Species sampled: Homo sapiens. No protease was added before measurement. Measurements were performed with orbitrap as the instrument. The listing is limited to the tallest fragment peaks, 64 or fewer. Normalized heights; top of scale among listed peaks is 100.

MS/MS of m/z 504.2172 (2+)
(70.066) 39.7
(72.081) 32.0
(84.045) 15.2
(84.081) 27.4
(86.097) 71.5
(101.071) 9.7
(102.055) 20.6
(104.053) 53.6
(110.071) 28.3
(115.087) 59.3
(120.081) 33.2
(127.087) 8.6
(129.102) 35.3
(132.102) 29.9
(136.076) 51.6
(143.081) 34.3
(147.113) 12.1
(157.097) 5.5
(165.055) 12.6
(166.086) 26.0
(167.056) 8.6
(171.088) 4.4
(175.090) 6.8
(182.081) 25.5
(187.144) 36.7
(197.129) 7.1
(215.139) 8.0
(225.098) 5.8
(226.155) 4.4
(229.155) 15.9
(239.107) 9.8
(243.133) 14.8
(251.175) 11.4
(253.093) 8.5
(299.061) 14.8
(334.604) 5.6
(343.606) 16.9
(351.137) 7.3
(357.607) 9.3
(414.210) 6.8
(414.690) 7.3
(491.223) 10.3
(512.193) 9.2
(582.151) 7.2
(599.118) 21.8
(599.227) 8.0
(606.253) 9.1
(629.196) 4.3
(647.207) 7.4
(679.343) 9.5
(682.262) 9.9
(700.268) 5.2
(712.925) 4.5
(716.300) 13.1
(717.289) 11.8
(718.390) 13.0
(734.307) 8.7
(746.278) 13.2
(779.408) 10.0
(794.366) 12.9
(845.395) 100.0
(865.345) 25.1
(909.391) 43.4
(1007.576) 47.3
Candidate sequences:
1. AAMQDHSTF (confidence 99%)
Modified residues: none | Elemental formula: C42H62N12O15S | Precursor error: +2.0 ppm | Intensity explained: 28% | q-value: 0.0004 | Source protein: DmX-like protein 2 (DMXL2, Q8TDJ6) | Protein's organism: Homo sapiens | Residues whose order the peaks leave open: H6-T8
Peak identities: {"Q-NH3 immonium": 84.045, "Q immonium": 101.071, "M immonium": 104.053, "H immonium": 110.071, "a2": 115.087, "F immonium": 120.081, "b2": 143.081, "y1": 166.086, "y4": 491.223, "internal MQDH": 512.193, "y5": 606.253, "y6-H2O": 716.300, "y6-NH3": 717.289, "y6": 734.307, "y7": 865.345}